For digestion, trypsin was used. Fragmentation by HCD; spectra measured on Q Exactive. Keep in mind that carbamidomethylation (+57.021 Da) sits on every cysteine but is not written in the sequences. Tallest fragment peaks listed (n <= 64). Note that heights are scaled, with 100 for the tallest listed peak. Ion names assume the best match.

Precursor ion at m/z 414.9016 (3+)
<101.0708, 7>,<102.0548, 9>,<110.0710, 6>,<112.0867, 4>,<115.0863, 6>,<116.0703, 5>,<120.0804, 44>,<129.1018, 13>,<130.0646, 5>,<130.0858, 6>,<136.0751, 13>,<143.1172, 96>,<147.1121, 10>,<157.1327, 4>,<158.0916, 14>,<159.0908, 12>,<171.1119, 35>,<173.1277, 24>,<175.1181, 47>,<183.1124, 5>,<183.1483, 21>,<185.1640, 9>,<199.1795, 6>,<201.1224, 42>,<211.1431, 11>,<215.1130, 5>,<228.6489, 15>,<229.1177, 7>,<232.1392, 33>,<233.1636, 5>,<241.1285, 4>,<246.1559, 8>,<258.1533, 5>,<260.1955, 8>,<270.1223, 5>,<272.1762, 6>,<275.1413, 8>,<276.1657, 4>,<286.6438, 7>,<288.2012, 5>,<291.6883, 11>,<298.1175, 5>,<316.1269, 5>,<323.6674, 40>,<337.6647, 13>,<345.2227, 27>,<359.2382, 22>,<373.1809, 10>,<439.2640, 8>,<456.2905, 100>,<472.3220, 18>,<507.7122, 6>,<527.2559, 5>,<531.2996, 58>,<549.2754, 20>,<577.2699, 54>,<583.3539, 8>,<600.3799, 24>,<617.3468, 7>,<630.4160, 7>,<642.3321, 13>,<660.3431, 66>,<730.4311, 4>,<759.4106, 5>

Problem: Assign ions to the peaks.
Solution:
175.1181 y1
246.1559 y2
359.2382 y3
456.2905 y4
228.6489 y4++
258.1533 b2
373.1809 b3
577.2699 b5
337.6647 b6++
158.0916 y1-NH3
439.2640 y4-NH3
241.1285 b2-NH3
549.2754 a5
112.0867 Imm-R-NH3
120.0804 Imm-F

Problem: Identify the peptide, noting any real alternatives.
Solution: TRN[Deamidated]GFPLPLAR (0.98)

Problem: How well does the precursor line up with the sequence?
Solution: That is an error of -4.1 ppm, since the calculated m/z is 414.9033.

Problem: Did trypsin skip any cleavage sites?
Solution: Missed cleavages: 1; C-terminal to R2.